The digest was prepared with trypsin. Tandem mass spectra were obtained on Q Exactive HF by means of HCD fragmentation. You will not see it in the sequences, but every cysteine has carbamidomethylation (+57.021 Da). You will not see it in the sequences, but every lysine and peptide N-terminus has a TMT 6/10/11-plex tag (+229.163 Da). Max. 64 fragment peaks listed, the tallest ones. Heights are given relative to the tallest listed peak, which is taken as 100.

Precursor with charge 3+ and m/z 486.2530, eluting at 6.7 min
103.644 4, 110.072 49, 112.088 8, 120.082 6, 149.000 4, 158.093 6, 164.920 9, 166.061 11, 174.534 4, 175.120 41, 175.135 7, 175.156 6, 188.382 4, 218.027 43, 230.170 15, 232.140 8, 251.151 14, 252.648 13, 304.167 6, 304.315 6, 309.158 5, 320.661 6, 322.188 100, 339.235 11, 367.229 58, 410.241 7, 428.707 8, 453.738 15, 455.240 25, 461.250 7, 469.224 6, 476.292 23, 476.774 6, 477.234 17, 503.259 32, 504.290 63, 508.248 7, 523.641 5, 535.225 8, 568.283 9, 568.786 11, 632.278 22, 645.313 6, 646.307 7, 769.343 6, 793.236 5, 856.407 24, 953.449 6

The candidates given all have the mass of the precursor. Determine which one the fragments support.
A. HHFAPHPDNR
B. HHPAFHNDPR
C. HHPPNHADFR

Choice C (HHPPNHADFR). Number of matched b and y ions: 6 for A, 8 for B and 12 for C.

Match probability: 99%
Annotated peaks: imm H = 110.072, imm R-NH3 = 112.088, imm F = 120.082, y1-NH3 = 158.093, y1 = 175.120, cleaved tag = 230.170, b2^2+ = 252.648, int. PPN = 309.158, y2 = 322.188, a1 = 339.235, b1 = 367.229, y7^2+ = 428.707, a2 = 476.292, y8^2+ = 477.234, b2 = 504.290, y4 = 508.248, int. PNHAD = 535.225, b8^2+ = 568.283, b8^2+ M+1 = 568.786, int. PPNHAD = 632.278, y5 = 645.313, y7 = 856.407, y8 = 953.449